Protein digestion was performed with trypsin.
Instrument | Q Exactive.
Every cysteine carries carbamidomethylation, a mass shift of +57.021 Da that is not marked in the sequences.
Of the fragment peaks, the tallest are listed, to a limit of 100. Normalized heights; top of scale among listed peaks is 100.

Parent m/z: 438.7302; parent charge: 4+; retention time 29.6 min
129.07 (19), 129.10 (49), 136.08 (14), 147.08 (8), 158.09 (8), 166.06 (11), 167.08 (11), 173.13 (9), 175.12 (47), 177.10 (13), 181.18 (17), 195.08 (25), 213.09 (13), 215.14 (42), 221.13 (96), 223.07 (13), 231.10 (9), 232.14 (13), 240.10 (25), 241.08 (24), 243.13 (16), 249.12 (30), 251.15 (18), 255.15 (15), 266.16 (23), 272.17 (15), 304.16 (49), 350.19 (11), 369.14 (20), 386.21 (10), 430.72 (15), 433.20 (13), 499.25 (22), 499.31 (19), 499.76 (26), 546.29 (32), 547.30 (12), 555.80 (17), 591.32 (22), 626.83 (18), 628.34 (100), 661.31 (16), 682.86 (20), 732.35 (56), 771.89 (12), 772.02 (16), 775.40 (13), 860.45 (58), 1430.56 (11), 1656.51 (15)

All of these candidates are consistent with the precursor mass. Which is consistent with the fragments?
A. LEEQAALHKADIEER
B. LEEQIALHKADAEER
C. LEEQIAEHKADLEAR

Select A (LEEQAALHKADIEER). Ion matches (b and y): 12 for A, 5 for B and 3 for C.

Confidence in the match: 99%
Peak labels: y1-NH3 = 158.09; y1 = 175.12; a2 = 215.14; b2 = 243.13; y2 = 304.16; y7 2+ = 430.72; y3 = 433.20; y4 = 546.29; y9 2+ = 555.80; y10 2+ = 591.32; y11 2+ = 626.83; y5 = 661.31; y6 = 732.35; y7 = 860.45